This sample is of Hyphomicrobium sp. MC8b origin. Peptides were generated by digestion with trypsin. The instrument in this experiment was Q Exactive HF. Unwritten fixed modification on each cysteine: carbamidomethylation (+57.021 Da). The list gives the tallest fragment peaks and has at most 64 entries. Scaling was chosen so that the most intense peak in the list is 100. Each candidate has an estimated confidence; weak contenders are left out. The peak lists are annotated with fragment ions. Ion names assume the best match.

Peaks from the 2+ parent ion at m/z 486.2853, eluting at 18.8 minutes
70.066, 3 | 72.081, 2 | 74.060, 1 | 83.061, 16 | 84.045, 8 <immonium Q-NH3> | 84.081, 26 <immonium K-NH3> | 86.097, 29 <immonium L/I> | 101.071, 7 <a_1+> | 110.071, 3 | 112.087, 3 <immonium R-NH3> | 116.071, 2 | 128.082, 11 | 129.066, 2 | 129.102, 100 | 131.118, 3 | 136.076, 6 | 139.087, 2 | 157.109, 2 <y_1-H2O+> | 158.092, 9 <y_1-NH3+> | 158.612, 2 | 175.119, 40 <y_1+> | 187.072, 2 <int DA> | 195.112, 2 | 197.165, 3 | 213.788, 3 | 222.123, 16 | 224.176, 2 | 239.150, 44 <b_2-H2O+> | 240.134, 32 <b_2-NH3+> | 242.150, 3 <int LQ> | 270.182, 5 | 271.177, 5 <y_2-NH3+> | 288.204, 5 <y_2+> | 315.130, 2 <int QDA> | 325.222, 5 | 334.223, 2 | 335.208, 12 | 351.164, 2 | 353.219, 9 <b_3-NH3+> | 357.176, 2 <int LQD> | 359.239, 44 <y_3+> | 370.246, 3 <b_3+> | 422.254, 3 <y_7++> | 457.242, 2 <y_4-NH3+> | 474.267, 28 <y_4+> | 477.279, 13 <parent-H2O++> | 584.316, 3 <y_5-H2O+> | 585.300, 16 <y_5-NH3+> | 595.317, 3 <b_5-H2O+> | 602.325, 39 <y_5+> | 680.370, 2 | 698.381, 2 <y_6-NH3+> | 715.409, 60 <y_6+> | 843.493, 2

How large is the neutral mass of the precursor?
970.556 Da, where the mass equals 2 times (m/z − 1.00728).

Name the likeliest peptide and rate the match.
- QKLQDALR	99%

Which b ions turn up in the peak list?
b3.

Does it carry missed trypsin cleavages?
1, C-terminal to K2.

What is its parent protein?
Coenzyme A transferase (HYPDE_37498, N0BFE3, Hyphomicrobium denitrificans), residues 615 to 622.

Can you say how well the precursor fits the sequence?
Taking 486.2853 as the calculated m/z, the error equals +0.1 ppm.